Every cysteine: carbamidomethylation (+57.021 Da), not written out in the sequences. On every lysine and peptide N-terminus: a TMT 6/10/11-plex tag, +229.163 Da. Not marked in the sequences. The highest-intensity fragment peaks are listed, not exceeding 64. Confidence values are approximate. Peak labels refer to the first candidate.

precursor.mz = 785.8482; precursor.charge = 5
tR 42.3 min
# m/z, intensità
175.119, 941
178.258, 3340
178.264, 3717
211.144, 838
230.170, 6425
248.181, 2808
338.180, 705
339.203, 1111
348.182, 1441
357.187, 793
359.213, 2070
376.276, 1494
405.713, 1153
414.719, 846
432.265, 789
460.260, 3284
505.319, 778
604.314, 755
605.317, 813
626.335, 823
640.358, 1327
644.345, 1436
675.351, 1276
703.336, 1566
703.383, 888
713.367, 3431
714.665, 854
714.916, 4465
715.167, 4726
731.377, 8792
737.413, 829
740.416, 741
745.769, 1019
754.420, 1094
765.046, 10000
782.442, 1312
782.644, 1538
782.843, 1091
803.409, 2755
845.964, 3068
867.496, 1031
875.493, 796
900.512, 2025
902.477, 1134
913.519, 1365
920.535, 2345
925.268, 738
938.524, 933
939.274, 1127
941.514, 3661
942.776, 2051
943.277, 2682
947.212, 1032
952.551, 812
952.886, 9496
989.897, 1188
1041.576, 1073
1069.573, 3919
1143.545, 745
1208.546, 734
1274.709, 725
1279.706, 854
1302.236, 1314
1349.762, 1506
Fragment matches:
y_1: 376.276
y_2: 505.319
y_7: 1279.706
y_7²⁺: 640.358
y_9²⁺: 740.416
y_11²⁺: 845.964
y_16³⁺: 920.535
y_17³⁺: 952.886
b_1: 359.213
b_2: 460.260
b_4: 644.345
b_5: 731.377
b_7: 941.514
b_8: 1069.573
b_12²⁺: 875.493
b_14³⁺: 745.769
b_4-H2O: 626.335
b_5-H2O: 713.367
a_2: 432.265
a_5: 703.383
a_7: 913.519
a_8: 1041.576
precursor-NH3⁵⁺: 782.442
int. PLQ: 339.203
whole tag: 230.170
precursor-NH3⁵⁺ M+1: 782.644
precursor-NH3⁵⁺ M+2: 782.843
Peptide candidates:
1) ETPSSPLQPPKEQKPNTVACGKEEK, 0.99
Mods: only the fixed ones
Elemental formula: C158[13C]20H295N38[15N]5O52S
Mass error: +1.1 ppm
Explained intensity: 50%
Backbone bonds with an ion: 13 of 24
Neutral mass: 3924.205 Da
Order not shown by the fragments: P3-S4, P6-L7, P10-E12, Q13-K14, P15-N16, T17-V18, A19-E23

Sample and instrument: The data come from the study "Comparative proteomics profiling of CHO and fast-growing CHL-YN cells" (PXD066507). Sampled organism(s): Cricetulus griseus. Experimental condition: tmt channels: CHO-K1-IgG cells, CHL-YN-IgG cells, lung tissue (triplicates); fraction: 12. Protein cleavage by trypsin. Recorded with HCD fragmentation (instrument: Orbitrap Fusion Lumos).